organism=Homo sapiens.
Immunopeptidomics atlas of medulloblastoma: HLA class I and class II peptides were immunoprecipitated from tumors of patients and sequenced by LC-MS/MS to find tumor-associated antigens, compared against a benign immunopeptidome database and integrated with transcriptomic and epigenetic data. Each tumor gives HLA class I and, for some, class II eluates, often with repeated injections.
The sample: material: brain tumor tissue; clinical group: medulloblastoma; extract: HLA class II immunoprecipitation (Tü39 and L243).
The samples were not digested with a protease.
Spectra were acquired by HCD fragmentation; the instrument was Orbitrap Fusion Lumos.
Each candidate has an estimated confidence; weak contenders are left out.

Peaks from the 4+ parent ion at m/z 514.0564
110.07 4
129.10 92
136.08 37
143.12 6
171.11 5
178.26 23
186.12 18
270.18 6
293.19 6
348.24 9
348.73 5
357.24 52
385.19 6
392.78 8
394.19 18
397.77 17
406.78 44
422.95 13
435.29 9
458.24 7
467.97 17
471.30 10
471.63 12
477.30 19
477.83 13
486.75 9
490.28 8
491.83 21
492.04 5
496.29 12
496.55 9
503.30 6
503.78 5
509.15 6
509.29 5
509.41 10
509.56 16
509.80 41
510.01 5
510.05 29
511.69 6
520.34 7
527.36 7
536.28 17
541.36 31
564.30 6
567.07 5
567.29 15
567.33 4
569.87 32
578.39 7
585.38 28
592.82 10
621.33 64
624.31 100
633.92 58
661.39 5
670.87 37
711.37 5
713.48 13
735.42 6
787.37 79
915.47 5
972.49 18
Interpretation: AKRTKKVGIVGKYGTRYGA [99%]
Elemental formula: C92H157N29O24 | Monoisotopic mass: 2052.1956 Da | Explained intensity: 77% | Bond coverage: 11 of 18 | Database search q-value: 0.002 | Protein match: Large ribosomal subunit protein eL43 (RPL37A, P61513) | Taxon: Homo sapiens | Order not shown by the fragments: K2-K5, T15-A19
Annotated peaks: 567.29 y5, 624.31 y6, 787.37 y7, 394.19 y7^2+, 915.47 y8, 458.24 y8^2+, 972.49 y9, 486.75 y9^2+, 536.28 y10^2+, 592.82 y11^2+, 621.33 y12^2+, 670.87 y13^2+, 490.28 y14^3+, 661.39 y18^3+, 496.29 y18^4+, 585.38 b5, 293.19 b5^2+, 713.48 b6, 357.24 b6^2+, 406.78 b7^2+, 435.29 b8^2+, 491.83 b9^2+, 541.36 b10^2+, 569.87 b11^2+, 633.92 b12^2+, 422.95 b12^3+, 477.30 b13^3+, 385.19 y7-H2O^2+, 348.24 b6-H2O^2+, 348.73 b6-NH3^2+, 397.77 b7-H2O^2+, 509.56 prec-H2O^4+, 509.80 prec-NH3^4+, 143.12 internal GI-CO, 171.11 internal GI, 186.12 internal GK, 270.18 internal VGI, 136.08 immonium Y, 496.55 y18^4+ iso1, 510.05 prec-NH3^4+ iso1